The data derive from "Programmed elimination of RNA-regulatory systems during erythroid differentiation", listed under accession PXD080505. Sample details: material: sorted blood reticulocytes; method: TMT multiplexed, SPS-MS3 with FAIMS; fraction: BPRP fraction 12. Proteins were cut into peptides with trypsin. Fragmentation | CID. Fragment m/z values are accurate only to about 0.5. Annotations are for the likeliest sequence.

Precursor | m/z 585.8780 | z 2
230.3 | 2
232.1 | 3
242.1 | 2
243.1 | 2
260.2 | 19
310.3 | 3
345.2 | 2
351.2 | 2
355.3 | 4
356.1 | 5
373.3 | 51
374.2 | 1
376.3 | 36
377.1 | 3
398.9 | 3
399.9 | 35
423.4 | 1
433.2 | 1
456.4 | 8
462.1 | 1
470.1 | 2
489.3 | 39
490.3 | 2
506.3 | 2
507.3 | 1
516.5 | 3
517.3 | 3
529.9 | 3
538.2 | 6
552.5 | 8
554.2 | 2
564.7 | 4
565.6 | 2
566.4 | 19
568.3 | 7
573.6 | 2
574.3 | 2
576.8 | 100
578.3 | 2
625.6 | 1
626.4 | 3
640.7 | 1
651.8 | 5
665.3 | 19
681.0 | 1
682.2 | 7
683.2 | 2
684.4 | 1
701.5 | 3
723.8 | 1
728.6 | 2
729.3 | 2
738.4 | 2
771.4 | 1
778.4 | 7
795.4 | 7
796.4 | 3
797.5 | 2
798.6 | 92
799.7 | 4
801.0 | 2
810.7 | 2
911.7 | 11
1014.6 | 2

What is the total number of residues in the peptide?
Residue count: 8.

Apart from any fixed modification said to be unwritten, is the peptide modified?
Yes. To be listed: a TMT 6/10/11-plex tag on K8.

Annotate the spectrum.
y_1 +K[+229.1629] 376.3, y_2 +L 489.3, y_4 +IV 701.5, y_4²⁺ 351.2, y_5 +P 798.6, y_5²⁺ 399.9, y_6 +L 911.7, y_6²⁺ 456.4, b_2 +QM 260.2, b_3 +L 373.3, b_4 +P 470.1, b_7 +IVL 795.4, b_2-H2O 242.1, b_3-NH3 356.1, b_5-NH3 566.4, b_6-NH3 665.3, b_7-NH3 778.4, a_2 232.1, prec-H2O²⁺ 576.8, b_3 13C 374.2, y_1 13C 377.1, y_2 13C 490.3, b_7 13C 796.4, y_5 13C 799.7

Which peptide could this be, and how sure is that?
1. QMLPIVLK[+229.1629]	very high, 98%

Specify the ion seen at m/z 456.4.
Ion: y_6²⁺. m/z: 456.4. Corresponds to the last 6 residues (LPIVLK), charge 2+.